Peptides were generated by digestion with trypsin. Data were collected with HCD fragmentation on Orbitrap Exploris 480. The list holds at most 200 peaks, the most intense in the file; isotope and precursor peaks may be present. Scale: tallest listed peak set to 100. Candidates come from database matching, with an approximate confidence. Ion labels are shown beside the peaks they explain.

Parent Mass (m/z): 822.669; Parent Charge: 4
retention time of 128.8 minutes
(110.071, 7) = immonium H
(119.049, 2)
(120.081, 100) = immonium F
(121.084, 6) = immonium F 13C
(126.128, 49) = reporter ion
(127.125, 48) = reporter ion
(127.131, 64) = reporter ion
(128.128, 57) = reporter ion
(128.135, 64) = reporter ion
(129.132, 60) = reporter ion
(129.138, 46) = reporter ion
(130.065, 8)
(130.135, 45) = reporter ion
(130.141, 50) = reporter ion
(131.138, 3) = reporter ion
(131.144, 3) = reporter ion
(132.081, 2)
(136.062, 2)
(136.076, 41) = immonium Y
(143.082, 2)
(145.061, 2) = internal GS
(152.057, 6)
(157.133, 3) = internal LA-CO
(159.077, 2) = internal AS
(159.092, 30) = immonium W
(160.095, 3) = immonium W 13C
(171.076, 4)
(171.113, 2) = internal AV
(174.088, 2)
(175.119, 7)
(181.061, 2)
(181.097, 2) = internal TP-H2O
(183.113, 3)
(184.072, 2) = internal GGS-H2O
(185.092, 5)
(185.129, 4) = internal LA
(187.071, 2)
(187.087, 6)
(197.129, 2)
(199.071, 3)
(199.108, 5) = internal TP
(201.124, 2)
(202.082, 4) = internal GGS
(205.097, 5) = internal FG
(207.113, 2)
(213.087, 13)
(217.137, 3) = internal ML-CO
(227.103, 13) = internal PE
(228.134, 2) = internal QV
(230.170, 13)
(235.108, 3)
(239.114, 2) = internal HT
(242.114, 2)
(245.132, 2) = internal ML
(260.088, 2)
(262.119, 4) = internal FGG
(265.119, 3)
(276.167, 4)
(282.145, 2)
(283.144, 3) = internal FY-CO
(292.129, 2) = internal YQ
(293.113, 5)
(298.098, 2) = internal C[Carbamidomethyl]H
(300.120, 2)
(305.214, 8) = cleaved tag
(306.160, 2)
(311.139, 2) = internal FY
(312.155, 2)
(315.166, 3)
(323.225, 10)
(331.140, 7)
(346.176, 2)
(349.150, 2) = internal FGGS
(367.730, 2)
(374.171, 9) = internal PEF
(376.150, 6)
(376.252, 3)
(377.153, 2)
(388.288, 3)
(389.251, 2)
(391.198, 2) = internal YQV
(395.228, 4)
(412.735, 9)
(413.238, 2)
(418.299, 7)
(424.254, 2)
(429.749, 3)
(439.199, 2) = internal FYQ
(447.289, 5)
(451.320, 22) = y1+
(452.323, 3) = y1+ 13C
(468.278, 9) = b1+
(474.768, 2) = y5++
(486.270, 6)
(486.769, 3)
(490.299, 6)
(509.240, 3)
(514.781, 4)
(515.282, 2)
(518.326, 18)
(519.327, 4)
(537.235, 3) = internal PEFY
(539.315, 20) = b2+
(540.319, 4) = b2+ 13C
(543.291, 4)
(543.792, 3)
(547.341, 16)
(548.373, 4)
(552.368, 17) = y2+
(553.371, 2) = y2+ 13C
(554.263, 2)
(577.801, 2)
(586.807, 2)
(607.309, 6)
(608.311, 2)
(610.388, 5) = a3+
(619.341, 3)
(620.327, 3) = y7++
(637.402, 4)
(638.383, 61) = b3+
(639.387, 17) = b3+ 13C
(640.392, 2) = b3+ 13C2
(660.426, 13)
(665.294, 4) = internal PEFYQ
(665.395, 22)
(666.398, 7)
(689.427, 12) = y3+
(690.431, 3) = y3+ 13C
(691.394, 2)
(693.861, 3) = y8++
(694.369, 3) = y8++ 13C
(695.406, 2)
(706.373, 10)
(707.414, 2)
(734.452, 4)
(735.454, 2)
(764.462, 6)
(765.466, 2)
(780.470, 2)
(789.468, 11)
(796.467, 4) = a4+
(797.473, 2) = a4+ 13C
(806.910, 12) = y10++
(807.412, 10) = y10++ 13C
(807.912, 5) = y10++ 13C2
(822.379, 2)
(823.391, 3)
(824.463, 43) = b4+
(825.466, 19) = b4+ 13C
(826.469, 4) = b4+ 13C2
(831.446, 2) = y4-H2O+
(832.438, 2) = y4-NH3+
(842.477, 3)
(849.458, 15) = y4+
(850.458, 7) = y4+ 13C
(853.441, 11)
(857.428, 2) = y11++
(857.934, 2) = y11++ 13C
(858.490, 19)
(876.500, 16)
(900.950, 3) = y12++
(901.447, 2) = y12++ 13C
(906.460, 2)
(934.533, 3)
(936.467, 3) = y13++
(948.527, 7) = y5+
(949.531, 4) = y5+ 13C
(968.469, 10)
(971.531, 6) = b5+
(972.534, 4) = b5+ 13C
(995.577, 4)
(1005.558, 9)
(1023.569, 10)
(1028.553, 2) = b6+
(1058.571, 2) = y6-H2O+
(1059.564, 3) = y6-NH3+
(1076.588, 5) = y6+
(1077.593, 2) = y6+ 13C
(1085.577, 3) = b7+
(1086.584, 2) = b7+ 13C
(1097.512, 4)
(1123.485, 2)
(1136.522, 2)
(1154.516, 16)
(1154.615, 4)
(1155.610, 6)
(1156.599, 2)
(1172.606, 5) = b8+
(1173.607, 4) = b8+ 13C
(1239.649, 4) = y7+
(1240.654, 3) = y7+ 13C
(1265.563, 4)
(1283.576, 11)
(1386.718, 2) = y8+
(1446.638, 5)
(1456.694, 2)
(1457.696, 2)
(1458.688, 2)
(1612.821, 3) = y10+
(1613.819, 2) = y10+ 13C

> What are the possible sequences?
[TMTpro]-YAVWFGGSMLASTPEFYQVC[Carbamidomethyl]HTK[TMTpro], 0.99

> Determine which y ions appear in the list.
y1, y2, y3, y4, y5, y6, y7, y8, y10, y11, y12 and y13.